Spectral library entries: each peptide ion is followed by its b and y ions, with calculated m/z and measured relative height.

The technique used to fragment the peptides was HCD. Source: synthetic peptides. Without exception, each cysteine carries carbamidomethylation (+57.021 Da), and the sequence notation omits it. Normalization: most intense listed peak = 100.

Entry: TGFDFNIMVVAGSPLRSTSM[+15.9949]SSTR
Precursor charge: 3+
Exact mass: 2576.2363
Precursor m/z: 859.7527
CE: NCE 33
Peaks
159.08=9 <b2>
175.12=18 <y1>
306.14=10 <b3>
421.17=24 <b4>
682.28=7 <b6>
691.84=19 <y13^2>
727.36=22 <y14^2>
776.89=40 <y15^2>
795.37=13 <b7>
826.43=34 <y16^2>
891.95=100 <y17^2>
947.48=9 <b18^2>
948.49=26 <y18^2>
1005.51=40 <y19^2>
1079.04=17 <y20^2>
1136.56=22 <y21^2>
//

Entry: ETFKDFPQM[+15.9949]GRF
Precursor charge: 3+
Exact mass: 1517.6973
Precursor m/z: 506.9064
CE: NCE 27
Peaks
166.09=21 <y1>
231.10=7 <b2>
263.63=3 <y4^2>
376.18=97 <y6^2>
379.21=49 <y3>
449.72=2 <y7^2>
526.24=100 <y4>
571.28=28 <y9^2>
621.29=4 <b5>
644.81=39 <y10^2>
654.30=45 <y5>
695.33=11 <y11^2>
751.36=78 <y6>
768.36=14 <b6>
898.42=6 <y7>
1013.45=9 <y8>
//

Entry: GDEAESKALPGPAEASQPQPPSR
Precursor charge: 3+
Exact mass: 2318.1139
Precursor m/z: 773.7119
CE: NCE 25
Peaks
173.06=3 <b2>
175.12=2 <y1>
302.10=3 <b3>
341.19=17 <y6^2>
359.20=3 <y3>
373.14=3 <b4>
405.22=1 <y7^2>
456.26=32 <y4>
484.25=1 <y9^2>
499.74=1 <b10^2>
502.18=4 <b5>
528.25=2 <b11^2>
576.78=3 <b12^2>
584.32=3 <y5>
589.21=3 <b6>
612.30=8 <b13^2>
632.82=6 <y12^2>
661.33=2 <y13^2>
676.82=12 <b14^2>
681.37=100 <y6>
709.85=37 <y14^2>
712.34=13 <b15^2>
717.30=3 <b7>
755.85=5 <b16^2>
766.40=2 <y15^2>
788.34=7 <b8>
809.43=10 <y7>
819.88=6 <b17^2>
896.46=25 <y8>
901.43=61 <b9>
909.48=4 <y18^2>
932.44=5 <b19^2>
967.50=11 <y9>
974.00=4 <y19^2>
998.48=2 <b10>
1009.52=3 <y20^2>
1055.50=8 <b11>
1096.54=6 <y10>
1167.58=3 <y11>
1223.59=4 <b13>
1321.65=2 <y13>
1352.63=3 <b14>
1423.67=2 <b15>
1510.70=2 <b16>
1638.76=5 <b17>
//

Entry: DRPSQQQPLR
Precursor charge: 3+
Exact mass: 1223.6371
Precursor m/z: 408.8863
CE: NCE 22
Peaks
175.12=7 <y1>
193.13=10 <y3^2>
228.61=1 <b4^2>
257.16=1 <y4^2>
272.14=16 <b2>
288.20=3 <y2>
292.64=12 <b5^2>
321.19=3 <y5^2>
356.67=25 <b6^2>
369.19=2 <b3>
385.26=100 <y3>
420.70=13 <b7^2>
456.22=10 <b4>
477.26=2 <y8^2>
513.31=26 <y4>
584.28=32 <b5>
641.37=14 <y5>
712.34=12 <b6>
840.40=3 <b7>
//

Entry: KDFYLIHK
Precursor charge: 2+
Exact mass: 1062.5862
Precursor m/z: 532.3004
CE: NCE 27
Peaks
147.11=38 <y1>
244.13=22 <b2>
284.17=55 <y2>
391.20=8 <b3>
397.26=17 <y3>
410.74=4 <y6^2>
459.25=18 <b7^2>
468.25=25 <y7^2>
510.34=14 <y4>
554.26=6 <b4>
667.34=13 <b5>
673.40=20 <y5>
780.43=35 <b6>
820.47=48 <y6>
917.49=43 <b7>
935.50=100 <y7>
//

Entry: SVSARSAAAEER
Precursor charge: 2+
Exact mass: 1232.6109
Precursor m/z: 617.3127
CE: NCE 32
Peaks
175.12=100 <y1>
187.11=23 <b2>
274.14=8 <b3>
304.16=43 <y2>
445.23=5 <y8^2>
480.75=13 <y9^2>
501.28=13 <b5>
504.24=7 <y4>
524.26=8 <y10^2>
575.28=15 <y5>
646.32=12 <y6>
659.35=8 <b7>
730.38=8 <b8>
733.35=32 <y7>
801.42=15 <b9>
930.46=53 <b10>
1059.51=54 <b11>
//

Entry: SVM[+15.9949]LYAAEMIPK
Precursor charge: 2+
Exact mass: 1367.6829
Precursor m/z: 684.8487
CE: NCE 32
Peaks
147.11=12 <y1>
187.11=25 <b2>
244.17=100 <y2>
334.14=68 <b3>
357.25=9 <y3>
447.23=13 <b4>
488.29=7 <y4>
591.80=3 <y10^2>
610.29=3 <b5>
617.33=9 <y5>
681.33=2 <b6>
688.37=19 <y6>
759.41=38 <y7>
881.41=3 <b8>
922.47=45 <y8>
1035.55=20 <y9>
1182.59=9 <y10>
//

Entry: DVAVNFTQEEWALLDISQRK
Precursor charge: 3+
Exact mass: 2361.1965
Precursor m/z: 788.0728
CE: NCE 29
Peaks
147.11=11 <y1>
215.10=71 <b2>
286.14=100 <b3>
385.21=14 <b4>
499.25=3 <b5>
518.30=17 <y4>
615.35=6 <y10^2>
631.39=17 <y5>
679.88=4 <y11^2>
744.40=15 <y12^2>
746.42=21 <y6>
808.43=15 <y13^2>
858.95=53 <y14^2>
932.48=33 <y15^2>
989.51=92 <y16^2>
1039.04=26 <y17^2>
1043.62=21 <y9>
1074.56=33 <y18^2>
1229.70=12 <y10>
1358.74=8 <y11>
1487.79=8 <y12>
//

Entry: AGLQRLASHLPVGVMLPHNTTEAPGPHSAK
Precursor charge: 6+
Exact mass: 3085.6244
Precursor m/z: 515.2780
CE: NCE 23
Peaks
129.07=16 <b2>
147.11=4 <y1>
231.79=1 <y7^3>
242.15=5 <b3>
263.66=5 <b5^2>
270.15=5 <y5^2>
298.66=1 <y6^2>
305.18=4 <y3>
312.18=4 <b9^3>
320.20=3 <b6^2>
347.19=85 <y7^2>
349.87=20 <b10^3>
355.72=2 <b7^2>
370.21=1 <b4>
382.22=11 <b11^3>
382.71=25 <y8^2>
415.25=5 <b12^3>
434.25=8 <b13^3>
442.24=2 <y4>
447.23=3 <y9^2>
449.55=7 <y13^3>
467.28=2 <b14^3>
467.76=76 <b9^2>
481.90=68 <y14^3>
497.75=4 <y10^2>
519.60=28 <y15^3>
524.31=100 <b10^2>
526.31=3 <b5>
539.29=22 <y5>
548.28=4 <y11^2>
548.65=2 <b16^3>
563.28=55 <y16^3>
572.83=17 <b11^2>
596.30=13 <y17^3>
596.32=13 <y6>
605.30=7 <y12^2>
615.31=28 <y18^3>
622.37=12 <b12^2>
648.33=2 <y19^3>
650.88=71 <b13^2>
673.83=4 <y13^2>
680.68=48 <y20^3>
693.37=31 <y7>
698.39=2 <b20^3>
700.41=29 <b14^2>
710.43=1 <b7>
718.38=4 <y21^3>
722.35=23 <y14^2>
732.07=2 <b21^3>
764.40=4 <y8>
765.93=13 <b15^2>
775.08=12 <b22^3>
778.89=4 <y15^2>
797.46=3 <b8>
798.76=1 <b23^3>
844.41=9 <y16^2>
893.45=2 <y9>
922.46=8 <y18^2>
934.52=3 <b9>
971.99=1 <y19^2>
1047.61=3 <b10>
1209.59=1 <y12>
//

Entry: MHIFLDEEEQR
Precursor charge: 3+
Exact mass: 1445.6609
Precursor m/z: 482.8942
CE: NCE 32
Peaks
175.12=25 <y1>
269.11=61 <b2>
303.18=51 <y2>
382.19=100 <b3>
432.22=62 <y3>
529.26=49 <b4>
561.26=61 <y4>
642.34=19 <b5>
690.31=28 <y5>
757.37=25 <b6>
805.33=20 <y6>
886.41=4 <b7>
//

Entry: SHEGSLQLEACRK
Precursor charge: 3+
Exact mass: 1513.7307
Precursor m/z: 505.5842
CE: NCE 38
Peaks
147.11=96 <y1>
225.10=100 <b2>
354.14=26 <b3>
411.16=16 <b4>
463.24=20 <y3>
498.19=45 <b5>
534.28=91 <y4>
611.28=38 <b6>
663.32=88 <y5>
739.34=31 <b7>
776.41=93 <y6>
//

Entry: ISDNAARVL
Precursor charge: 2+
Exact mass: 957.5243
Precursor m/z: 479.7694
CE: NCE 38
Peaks
132.10=7 <y1>
201.12=14 <b2>
231.17=4 <y2>
316.15=1 <b3>
379.71=1 <y7^2>
387.27=10 <y3>
458.31=27 <y4>
529.35=24 <y5>
643.39=68 <y6>
728.37=2 <b7>
758.42=45 <y7>
827.44=8 <b8>
845.45=100 <y8>
//

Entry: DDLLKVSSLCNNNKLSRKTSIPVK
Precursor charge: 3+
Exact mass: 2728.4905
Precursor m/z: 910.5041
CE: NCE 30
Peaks
147.11=29 <y1>
231.06=13 <b2>
246.18=5 <y2>
343.23=76 <y3>
344.15=100 <b3>
457.23=32 <b4>
543.35=6 <y5>
684.39=30 <b6>
771.42=10 <b7>
879.99=14 <y15^2>
901.46=16 <b16^2>
936.53=10 <y16^2>
980.04=20 <y17^2>
1023.56=79 <y18^2>
1073.09=86 <y19^2>
1137.14=49 <y20^2>
1193.68=12 <y21^2>
//